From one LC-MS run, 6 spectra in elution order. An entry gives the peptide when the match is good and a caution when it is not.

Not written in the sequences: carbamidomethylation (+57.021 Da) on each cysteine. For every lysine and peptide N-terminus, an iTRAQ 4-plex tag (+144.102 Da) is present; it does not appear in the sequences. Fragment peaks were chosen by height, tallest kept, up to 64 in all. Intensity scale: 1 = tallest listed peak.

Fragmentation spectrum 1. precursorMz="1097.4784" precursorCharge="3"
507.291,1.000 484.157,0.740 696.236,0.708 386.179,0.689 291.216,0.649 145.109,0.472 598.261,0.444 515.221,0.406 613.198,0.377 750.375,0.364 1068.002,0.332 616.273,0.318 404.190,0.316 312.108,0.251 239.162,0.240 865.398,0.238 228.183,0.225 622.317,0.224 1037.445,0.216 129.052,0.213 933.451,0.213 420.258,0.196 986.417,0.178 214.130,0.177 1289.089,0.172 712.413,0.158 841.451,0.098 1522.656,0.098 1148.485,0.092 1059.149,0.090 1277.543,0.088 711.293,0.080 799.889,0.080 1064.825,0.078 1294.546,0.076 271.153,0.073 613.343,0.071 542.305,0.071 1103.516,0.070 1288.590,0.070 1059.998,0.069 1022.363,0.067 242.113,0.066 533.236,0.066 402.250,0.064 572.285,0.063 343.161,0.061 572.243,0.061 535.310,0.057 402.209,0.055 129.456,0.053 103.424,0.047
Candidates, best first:
#1 S(ph)GDETPGSEAPGDKAVEEQGDDQDSEK selected as M+1 99%
Molecular formula: C121[13C]9H206N34[15N]3O60P
Theoretical neutral mass: 3288.4156 Da
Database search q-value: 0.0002
Explained peaks: tag ion 145.109, PGS internal 242.113, b2-H3PO4+ 271.153, y1+ 291.216, b1+ 312.108, TPGS internal 343.161, b3-H3PO4+ 386.179, y2-H2O+ 402.250, y2+ 420.258, b3+ 484.157, y3+ 507.291, b4-H3PO4+ 515.221, PGDK internal 542.305, b4+ 613.198, PGDKA internal 613.343, b5-H3PO4+ 616.273, y4+ 622.317, b5-H2O+ 696.236, PGDKAV internal 712.413, y5+ 750.375, b14-H3PO4++ 799.889, y6+ 865.398, y14++ 933.451, b9-H3PO4+ 986.417, y8+ 1037.445, y17++ 1068.002, y18++ 1103.516, y9-NH3+ 1148.485, y10-NH3+ 1277.543, y22++ 1288.590, y22++ 13C 1289.089, y10+ 1294.546, y12+ 1522.656

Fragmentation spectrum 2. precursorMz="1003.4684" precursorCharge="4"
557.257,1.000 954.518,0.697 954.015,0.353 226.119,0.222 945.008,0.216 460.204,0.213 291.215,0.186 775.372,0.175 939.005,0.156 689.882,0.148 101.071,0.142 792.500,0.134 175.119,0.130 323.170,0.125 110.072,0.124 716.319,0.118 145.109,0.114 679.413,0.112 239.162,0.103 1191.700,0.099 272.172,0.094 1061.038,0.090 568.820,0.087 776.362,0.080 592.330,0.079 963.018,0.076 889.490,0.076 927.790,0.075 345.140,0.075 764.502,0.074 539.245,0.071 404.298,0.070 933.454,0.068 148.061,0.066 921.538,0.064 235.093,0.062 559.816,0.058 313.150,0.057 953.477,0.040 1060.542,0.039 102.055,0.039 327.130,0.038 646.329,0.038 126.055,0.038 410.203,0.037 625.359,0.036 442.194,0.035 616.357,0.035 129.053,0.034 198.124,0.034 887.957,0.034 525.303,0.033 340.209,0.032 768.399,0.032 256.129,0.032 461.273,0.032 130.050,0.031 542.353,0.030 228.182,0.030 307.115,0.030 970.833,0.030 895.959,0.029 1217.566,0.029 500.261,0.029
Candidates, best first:
#1 RQLHIEGASLELS(ph)DDDTESKTSDVNDTQPPQSE selected as M+1 70%
#2 RQLHIEGASLELS(ph)DDDTESKTSDVN(deam)DTQPPQSE 5%
Either deamidation, or the instrument picked a heavier isotope.
Explained peaks for the first candidate: imm(Q) 101.071, imm(E) 102.055, imm(H) 110.072, y1-H2O+ 130.050, tag ion 145.109, y1+ 148.061, y2+ 235.093, PQS internal 313.150, QPP internal 323.170, b4++ 340.209, y3-H2O+ 345.140, PPQS internal 410.203, y4-H2O+ 442.194, y4+ 460.204, b6++ 461.273, b8++ 525.303, y5-H2O+ 539.245, b3+ 542.353, y5+ 557.257, b9-H2O++ 559.816, b9++ 568.820, b10-H2O++ 616.357, b10++ 625.359, b4+ 679.413, b11++ 689.882, a5+ 764.502, b5+ 792.500, b15-H3PO4++ 895.959, b6+ 921.538, b16-H3PO4++ 953.477

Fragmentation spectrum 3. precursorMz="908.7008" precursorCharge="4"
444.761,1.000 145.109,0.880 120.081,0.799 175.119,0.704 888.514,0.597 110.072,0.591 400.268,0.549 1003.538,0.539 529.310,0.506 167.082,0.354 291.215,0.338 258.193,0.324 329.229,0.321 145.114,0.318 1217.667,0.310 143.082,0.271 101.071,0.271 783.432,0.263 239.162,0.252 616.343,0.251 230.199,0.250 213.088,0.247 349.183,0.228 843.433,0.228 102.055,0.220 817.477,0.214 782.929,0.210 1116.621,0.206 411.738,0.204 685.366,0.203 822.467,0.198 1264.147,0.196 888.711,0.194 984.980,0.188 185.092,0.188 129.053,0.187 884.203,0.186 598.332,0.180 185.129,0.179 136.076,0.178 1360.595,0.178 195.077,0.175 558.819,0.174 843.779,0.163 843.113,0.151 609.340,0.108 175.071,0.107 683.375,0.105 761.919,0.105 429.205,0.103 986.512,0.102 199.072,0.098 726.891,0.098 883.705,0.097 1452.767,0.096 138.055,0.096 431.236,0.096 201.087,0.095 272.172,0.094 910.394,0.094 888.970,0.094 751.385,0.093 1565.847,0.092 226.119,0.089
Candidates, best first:
#1 LAAESS(ph)SSQPTQQRSAPDISFTIDANKQQR selected as M+2 25%
#2 LAAESSS(ph)SQPTQQRSAPDISFTIDANKQQR selected as M+2 25%
#3 LAAESSSS(ph)QPTQQRSAPDISFTIDANKQQR selected as M+2 20%
#4 LAAESSSSQPTQQRS(ph)APDISFTIDANKQQR selected as M+2 5%
The fragments leave the site open.
Explained peaks for the first candidate: imm(Q) 101.071, imm(E) 102.055, imm(F) 120.081, AA internal 143.082, tag ion 145.109, SS internal 175.071, y1+ 175.119, PD-CO internal 185.092, AE internal 201.087, PD internal 213.088, QP internal 226.119, a1+ 230.199, b1+ 258.193, b2+ 329.229, b3+ 400.268, y3+ 431.236, y6++ 444.761, b4+ 529.310, y8++ 558.819, b5-H2O+ 598.332, y9++ 609.340, b5+ 616.343, b6-H3PO4+ 685.366, y12++ 782.929, y12++ 13C 783.432, y5+ 817.477, prec-H3PO4++++ 883.705, y6+ 888.514, y14++ 888.970, y7-NH3+ 986.512, y7+ 1003.538, y8+ 1116.621, y9+ 1217.667

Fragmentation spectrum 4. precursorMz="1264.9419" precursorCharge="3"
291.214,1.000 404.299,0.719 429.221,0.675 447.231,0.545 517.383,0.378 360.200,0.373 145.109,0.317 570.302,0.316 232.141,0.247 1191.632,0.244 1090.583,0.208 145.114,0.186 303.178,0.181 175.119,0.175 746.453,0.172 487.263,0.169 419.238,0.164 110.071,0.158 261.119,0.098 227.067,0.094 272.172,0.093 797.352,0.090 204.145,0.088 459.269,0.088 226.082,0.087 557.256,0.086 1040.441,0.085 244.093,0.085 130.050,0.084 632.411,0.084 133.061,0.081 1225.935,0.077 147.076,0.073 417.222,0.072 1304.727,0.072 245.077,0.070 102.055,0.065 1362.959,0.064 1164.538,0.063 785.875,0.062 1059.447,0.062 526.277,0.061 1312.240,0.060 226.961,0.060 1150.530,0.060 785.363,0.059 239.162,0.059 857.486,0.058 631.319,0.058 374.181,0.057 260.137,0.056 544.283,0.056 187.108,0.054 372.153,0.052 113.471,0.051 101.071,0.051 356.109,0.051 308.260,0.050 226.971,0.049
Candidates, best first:
#1 SAGSPSS(ph)DQDEKQLGQDESTAITSEQNDILK selected as M+2 65%
#2 SAGSPSSDQDEKQLGQDES(ph)TAITSEQNDILK selected as M+2 10%
The fragments leave the site open.
Explained peaks for the first candidate: imm(Q) 101.071, imm(E) 102.055, tag ion 145.109, a1+ 204.145, DE-H2O internal 227.067, b1+ 232.141, DQ internal 244.093, DE internal 245.077, y1+ 291.214, b2+ 303.178, b3+ 360.200, EQN internal 372.153, y2+ 404.299, a4+ 419.238, b4-H2O+ 429.221, b4+ 447.231, y3+ 517.383, b5-H2O+ 526.277, b5+ 544.283, b6+ 631.319, y4+ 632.411, y5+ 746.453, y6-NH3+ 857.486, y8+ 1090.583, y9+ 1191.632, y10+ 1304.727

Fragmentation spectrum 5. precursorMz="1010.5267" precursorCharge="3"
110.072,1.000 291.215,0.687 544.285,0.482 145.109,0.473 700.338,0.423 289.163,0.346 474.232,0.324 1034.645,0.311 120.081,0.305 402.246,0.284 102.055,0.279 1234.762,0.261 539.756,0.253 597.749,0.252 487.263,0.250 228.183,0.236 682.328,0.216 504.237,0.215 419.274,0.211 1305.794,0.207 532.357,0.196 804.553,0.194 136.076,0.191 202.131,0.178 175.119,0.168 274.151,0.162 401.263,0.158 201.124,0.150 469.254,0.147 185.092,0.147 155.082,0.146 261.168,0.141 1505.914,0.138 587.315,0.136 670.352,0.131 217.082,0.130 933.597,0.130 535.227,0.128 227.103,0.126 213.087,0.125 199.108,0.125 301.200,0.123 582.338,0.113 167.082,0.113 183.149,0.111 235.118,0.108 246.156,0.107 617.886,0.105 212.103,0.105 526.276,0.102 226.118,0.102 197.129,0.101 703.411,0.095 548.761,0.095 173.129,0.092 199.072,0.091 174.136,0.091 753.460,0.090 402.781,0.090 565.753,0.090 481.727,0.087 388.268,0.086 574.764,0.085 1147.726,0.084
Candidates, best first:
#1 GSPTGSS(ph)PNNASELSLASLTEKIQK selected as M+1 85%
#2 GSPTGS(ph)SPNNASELSLASLTEKIQK selected as M+1 15%
The fragments leave the site open.
Molecular formula: C117[13C]9H215N33[15N]3O47P
Theoretical neutral mass: 3027.5491 Da
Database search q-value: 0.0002
Explained peaks for the first candidate: imm(E) 102.055, tag ion 145.109, SP-H2O internal 167.082, LS-CO internal 173.129, a1+ 174.136, SP internal 185.092, SE-H2O internal 199.072, PT internal 199.108, LS internal 201.124, b1+ 202.131, PN internal 212.103, SE internal 217.082, a2+ 261.168, b2+ 289.163, y1+ 291.215, y2-H2O+ 401.263, y2-NH3+ 402.246, y4++ 402.781, y2+ 419.274, b4-H2O+ 469.254, b4+ 487.263, b5-H2O+ 526.276, y3+ 532.357, b5+ 544.285, y8++ 617.886, b7-H3PO4+ 700.338, y11++ 753.460, y4+ 804.553, y5+ 933.597, y6+ 1034.645, y7+ 1147.726, y8+ 1234.762, y9+ 1305.794, y11+ 1505.914

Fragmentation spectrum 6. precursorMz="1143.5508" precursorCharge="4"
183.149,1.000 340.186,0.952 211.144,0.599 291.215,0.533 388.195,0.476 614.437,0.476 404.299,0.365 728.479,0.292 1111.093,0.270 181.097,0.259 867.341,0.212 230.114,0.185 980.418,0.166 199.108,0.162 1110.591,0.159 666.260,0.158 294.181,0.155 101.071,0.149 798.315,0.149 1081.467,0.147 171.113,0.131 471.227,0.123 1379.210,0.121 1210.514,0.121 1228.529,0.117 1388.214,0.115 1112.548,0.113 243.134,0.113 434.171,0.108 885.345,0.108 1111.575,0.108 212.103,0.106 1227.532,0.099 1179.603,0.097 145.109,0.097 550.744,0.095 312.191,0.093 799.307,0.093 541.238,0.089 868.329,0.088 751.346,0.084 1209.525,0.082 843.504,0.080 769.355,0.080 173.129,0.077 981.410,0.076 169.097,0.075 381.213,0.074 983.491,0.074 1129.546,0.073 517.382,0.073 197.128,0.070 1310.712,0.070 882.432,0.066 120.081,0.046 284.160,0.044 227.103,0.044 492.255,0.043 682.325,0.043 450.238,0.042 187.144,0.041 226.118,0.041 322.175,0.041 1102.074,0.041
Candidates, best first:
#1 SSS(ph)PTNS(ph)LTQPIEMPTLSSSPTEERPTVGPGQQDNPLLK selected as M+2 25%
#2 SSS(ph)PTNSLTQPIEMPTLSSS(ph)PTEERPTVGPGQQDNPLLK selected as M+2 20%
#3 SS(ph)SPTNS(ph)LTQPIEMPTLSSSPTEERPTVGPGQQDNPLLK selected as M+2 5%
#4 SS(ph)SPTNSLTQPIEMPTLSSS(ph)PTEERPTVGPGQQDNPLLK selected as M+2 5%
The fragments leave the site open.
Explained peaks for the first candidate: imm(Q) 101.071, tag ion 145.109, GPG internal 212.103, y1+ 291.215, PTL-H2O internal 294.181, PTL internal 312.191, PIE-H2O internal 322.175, PIE internal 340.186, b3-H3PO4+ 388.195, y2+ 404.299, PIEM internal 471.227, y3+ 517.382, y4+ 614.437, b5-H2O+ 666.260, y5+ 728.479, b6+ 798.315, y6+ 843.504, b7-H3PO4+ 867.341, b8-H3PO4+ 980.418, b9-H3PO4+ 1081.467, y19-NH3++ 1102.074, y19++ 1110.591, y19++ 13C 1111.093, b10-H3PO4+ 1209.525, y11+ 1310.712, y25-NH3++ 1388.214

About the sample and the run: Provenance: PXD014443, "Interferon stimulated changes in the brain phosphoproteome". In terms of species, the sample is from Mus musculus. Digested with trypsin. Data were collected on Q Exactive.